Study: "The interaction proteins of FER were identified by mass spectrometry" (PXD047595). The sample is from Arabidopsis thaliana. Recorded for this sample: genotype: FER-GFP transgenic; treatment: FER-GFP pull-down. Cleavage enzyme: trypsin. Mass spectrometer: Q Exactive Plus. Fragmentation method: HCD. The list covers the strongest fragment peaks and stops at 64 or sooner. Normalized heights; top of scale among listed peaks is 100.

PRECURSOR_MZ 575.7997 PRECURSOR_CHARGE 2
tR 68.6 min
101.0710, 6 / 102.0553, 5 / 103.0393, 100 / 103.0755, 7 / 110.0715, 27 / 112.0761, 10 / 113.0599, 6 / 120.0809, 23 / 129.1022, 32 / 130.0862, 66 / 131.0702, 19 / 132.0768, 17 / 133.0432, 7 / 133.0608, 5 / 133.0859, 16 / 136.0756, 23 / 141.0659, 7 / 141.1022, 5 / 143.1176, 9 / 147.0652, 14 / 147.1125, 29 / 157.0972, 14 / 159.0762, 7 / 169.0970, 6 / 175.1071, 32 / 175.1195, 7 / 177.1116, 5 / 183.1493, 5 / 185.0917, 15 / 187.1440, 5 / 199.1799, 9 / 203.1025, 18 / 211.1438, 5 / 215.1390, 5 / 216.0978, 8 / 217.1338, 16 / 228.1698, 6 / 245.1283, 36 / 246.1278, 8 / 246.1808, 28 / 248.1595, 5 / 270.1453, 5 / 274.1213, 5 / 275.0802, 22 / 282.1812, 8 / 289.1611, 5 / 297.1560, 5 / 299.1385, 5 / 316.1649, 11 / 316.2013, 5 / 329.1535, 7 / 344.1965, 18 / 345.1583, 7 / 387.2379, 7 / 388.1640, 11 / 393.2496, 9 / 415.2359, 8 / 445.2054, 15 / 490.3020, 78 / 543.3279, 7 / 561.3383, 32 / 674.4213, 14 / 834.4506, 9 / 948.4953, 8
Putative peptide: TTNC[+57.0215]LAPFVK
How sure: confident, 99%
Lower-ranked matches: -
Chemical formula: C51H83N13O15S | Error: -0.3 ppm | Share of listed intensity explained: 48% | Bond coverage: 8 of 9 | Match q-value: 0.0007 | Precursor neutral mass: 1149.585 Da | Cleavage: one end was not made by the enzyme | Order taken from the database: none
Peak identities: 120.08 = imm(F); 129.10 = y1-H2O; 130.09 = y1-NH3; 133.04 = imm(C(cam)); 147.11 = y1; 175.11 = a2; 185.09 = b2-H2O; 203.10 = b2; 228.17 = y2-H2O; 246.18 = y2; 282.18 = int(LAP); 316.16 = int(APF); 344.20 = int(PFV); 345.16 = int(C[+57.0215]LA); 388.16 = int(NC[+57.0215]L); 393.25 = y3; 415.24 = int(APFV); 490.30 = y4; 561.34 = y5; 674.42 = y6; 834.45 = y7; 948.50 = y8